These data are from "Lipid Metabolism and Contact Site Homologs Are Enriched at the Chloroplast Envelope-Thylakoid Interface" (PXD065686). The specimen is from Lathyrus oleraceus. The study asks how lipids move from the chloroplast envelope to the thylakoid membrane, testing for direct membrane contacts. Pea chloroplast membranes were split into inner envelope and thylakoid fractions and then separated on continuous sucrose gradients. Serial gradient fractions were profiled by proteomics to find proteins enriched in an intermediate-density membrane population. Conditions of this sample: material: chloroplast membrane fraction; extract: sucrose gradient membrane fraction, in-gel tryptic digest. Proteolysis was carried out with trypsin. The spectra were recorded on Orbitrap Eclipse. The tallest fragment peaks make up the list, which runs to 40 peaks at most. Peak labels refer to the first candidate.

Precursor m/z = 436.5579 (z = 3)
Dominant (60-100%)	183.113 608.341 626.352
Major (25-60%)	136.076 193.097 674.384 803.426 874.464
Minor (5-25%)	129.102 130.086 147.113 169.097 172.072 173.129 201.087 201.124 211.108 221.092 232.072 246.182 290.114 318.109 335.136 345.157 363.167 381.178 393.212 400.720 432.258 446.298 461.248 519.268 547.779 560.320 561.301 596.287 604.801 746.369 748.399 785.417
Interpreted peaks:
  147.113 y1+ +K
  432.258 y3+ +RE
  561.301 y4+ +E
  674.384 y5+ +I
  803.426 y6+ +E
  874.464 y7+ +A
  519.268 y8++ +Y
  547.779 y9++ +G
  604.801 y10++ +N
  129.102 y1-H2O+
  130.086 y1-NH3+
  785.417 y6-H2O+
  393.212 y6-H2O++
  596.287 y10-NH3++
  335.136 internal NGY
  136.076 Imm-Y
Best candidate: VNGYAEIEREK (0.99)
Modifications: none | Chemical formula: C56H90N16O20 | Theoretical neutral mass: 1306.6517 Da | Error: +0.1 ppm | Source protein: ATP synthase subunit b, chloroplastic (atpF, P08214) | Organism: Pisum sativum | Precursor neutral mass: 1306.652 Da